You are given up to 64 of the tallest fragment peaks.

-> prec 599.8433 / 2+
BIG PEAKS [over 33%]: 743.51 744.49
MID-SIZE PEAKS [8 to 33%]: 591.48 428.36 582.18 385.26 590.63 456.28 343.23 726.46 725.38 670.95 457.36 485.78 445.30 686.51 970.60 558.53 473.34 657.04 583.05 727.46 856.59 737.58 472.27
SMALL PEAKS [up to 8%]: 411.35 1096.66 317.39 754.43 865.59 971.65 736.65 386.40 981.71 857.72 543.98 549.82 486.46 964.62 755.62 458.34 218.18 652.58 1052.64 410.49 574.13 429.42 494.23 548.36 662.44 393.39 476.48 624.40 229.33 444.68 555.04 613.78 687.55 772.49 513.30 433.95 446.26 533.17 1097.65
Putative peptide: IDNIGQIQVAK [near certain]
Molecular formula: C52H91N15O17
Precursor mass error: +0.3 ppm
Explained intensity: 53%
Neutral mass: 1197.672 Da
Order not fixed by the main ion series: I1-D2
Labelled peaks: 218.18 y2 | 317.39 y3 | 343.23 b3 | 428.36 a4 or y4-NH3 | 445.30 y4 | 446.26 y4 iso1 | 456.28 b4 | 485.78 y9^2 | 513.30 b5 | 558.53 y5 | 624.40 b6-NH3 | 686.51 y6 | 687.55 y6 iso1 | 726.46 y7-NH3 or a7 | 743.51 y7 | 744.49 y7 iso1 | 754.43 b7 | 856.59 y8 | 857.72 y8 iso1 | 865.59 b8-NH3 | 964.62 b9-NH3 | 970.60 y9 | 971.65 y9 iso1 | 981.71 b9 | 1052.64 b10

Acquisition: The study covers Bathymodiolus thermophilus and Bathymodiolus azoricus. The protease here was trypsin. Fragment m/z values are accurate only to about 0.5.